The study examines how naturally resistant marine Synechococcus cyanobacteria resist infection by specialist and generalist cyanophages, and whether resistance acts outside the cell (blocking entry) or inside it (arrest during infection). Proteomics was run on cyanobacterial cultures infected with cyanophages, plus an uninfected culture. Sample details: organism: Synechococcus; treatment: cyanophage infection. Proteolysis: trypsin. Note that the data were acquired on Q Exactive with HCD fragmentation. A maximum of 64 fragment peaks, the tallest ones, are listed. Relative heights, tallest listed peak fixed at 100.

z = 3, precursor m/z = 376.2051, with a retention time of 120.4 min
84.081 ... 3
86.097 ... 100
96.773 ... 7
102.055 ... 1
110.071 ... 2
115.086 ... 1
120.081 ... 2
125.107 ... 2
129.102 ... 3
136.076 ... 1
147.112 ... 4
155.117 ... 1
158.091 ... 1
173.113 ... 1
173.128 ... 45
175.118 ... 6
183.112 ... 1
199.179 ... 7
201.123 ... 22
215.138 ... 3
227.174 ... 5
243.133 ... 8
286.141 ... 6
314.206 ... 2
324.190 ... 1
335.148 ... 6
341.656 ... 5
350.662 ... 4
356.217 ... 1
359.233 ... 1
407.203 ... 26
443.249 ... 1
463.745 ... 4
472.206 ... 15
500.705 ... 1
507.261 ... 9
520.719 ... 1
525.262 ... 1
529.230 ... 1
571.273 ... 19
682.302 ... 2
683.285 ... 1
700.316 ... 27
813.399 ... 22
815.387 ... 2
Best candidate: LSILEVHC[Carbamidomethyl]R (99%)
Molecular formula: C48H83N15O14S; Calculated mass: 1125.5965 Da; Matched intensity: 91%; Cleavages seen: 8 of 8
Annotation: immonium L/I 86.10, immonium E 102.06, immonium H 110.07, y1-NH3 158.09, a2 173.13, y1 175.12, b2-H2O 183.11, internal IL-CO 199.18, b2 201.12, internal LE-CO 215.14, internal IL 227.17, internal LE 243.13, y4²⁺ 286.14, b3 314.21, y2 335.15, y5-H2O²⁺ 341.66, y5²⁺ 350.66, internal ILE 356.22, y6²⁺ 407.20, internal SILE 443.25, y7²⁺ 463.75, y3 472.21, y8²⁺ 507.26, y4 571.27, y5-H2O 682.30, y5-NH3 683.29, y5 700.32, y6 813.40